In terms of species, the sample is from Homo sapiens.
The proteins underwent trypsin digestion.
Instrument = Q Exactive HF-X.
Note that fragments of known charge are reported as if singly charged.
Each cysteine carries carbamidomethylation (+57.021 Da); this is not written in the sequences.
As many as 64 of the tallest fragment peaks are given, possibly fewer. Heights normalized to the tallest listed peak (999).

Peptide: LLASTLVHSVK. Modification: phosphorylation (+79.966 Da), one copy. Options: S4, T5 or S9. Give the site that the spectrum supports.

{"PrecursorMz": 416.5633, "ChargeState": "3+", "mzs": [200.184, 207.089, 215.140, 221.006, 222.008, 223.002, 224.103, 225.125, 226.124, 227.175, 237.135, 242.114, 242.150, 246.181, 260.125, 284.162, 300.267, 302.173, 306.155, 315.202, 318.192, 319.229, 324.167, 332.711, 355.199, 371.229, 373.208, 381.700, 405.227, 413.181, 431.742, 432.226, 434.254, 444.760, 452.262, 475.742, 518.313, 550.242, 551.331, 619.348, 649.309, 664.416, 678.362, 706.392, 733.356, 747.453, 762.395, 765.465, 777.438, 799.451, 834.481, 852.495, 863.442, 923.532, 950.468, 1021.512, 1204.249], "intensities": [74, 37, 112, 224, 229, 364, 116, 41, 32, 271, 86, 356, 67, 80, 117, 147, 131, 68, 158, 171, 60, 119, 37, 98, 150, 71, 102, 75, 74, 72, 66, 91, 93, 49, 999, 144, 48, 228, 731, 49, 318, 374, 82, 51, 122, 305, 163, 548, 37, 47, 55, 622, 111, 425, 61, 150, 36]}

y4 at 550.242, y5 at 649.309 and y6 at 762.395: consistent with S9, not with T5. Ion(s) y4 at 550.242, y5 at 649.309 and y6 at 762.395: match for S9, no match for S4. The site is S9: LLASTLVHS[Phospho]VK.

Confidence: 99%
Fragment annotation:
- 246.181: y2
- 413.181: y3
- 550.242: y4
- 649.309: y5
- 762.395: y6
- 381.700: y6++
- 863.442: y7
- 432.226: y7++
- 950.468: y8
- 475.742: y8++
- 1021.512: y9
- 227.175: b2
- 315.202: y3-H3PO4
- 452.262: y4-H3PO4
- 551.331: y5-H3PO4
- 664.416: y6-H3PO4
- 332.711: y6-H3PO4++
- 765.465: y7-H3PO4
- 852.495: y8-H3PO4
- 923.532: y9-H3PO4
- 215.140: internal-TL
- 237.135: internal-VH
- 242.114: internal-AST-H2O
- 260.125: internal-AST
- 284.162: internal-STL-H2O
- 302.173: internal-STL
- 373.208: internal-LAST